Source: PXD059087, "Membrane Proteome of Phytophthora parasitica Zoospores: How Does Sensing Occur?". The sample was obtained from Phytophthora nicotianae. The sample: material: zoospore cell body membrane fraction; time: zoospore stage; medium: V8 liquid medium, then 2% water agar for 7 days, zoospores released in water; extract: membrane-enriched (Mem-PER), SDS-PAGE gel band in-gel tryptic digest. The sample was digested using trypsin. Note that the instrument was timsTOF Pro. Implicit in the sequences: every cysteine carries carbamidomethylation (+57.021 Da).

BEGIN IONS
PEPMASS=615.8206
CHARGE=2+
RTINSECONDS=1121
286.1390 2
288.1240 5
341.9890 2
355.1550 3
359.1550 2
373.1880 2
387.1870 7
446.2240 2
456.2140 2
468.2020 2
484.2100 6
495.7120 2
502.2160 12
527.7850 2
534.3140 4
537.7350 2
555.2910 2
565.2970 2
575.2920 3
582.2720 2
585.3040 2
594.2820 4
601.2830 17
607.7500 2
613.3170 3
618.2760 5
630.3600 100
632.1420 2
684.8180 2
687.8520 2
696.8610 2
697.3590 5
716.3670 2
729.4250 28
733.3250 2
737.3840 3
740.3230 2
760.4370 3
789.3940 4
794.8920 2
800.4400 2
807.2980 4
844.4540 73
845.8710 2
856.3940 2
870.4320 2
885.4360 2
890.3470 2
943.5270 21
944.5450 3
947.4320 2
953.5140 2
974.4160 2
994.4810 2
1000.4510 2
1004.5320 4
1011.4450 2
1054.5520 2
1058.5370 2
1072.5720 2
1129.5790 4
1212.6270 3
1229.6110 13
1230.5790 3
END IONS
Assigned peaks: y6 at 630.3600, y7 at 729.4250, y8 at 844.4540, y9 at 943.5270, y10 at 1072.5720, y11 at 1129.5790, y11²⁺ at 565.2970, b3 at 288.1240, b4 at 387.1870, b5 at 502.2160, b6 at 601.2830, b9 at 856.3940, y10-H2O at 1054.5520, y10-H2O²⁺ at 527.7850, b5-H2O at 484.2100, internal GEV at 286.1390
Putative peptide: TGEVDVPTGSIR (0.99)
Mods: none
Elemental formula: C51H87N15O20
Theoretical neutral mass: 1229.6252 Da
Precursor mass error: +1.2 ppm
Bond coverage: 7 of 11
Measured neutral mass: 1229.627 Da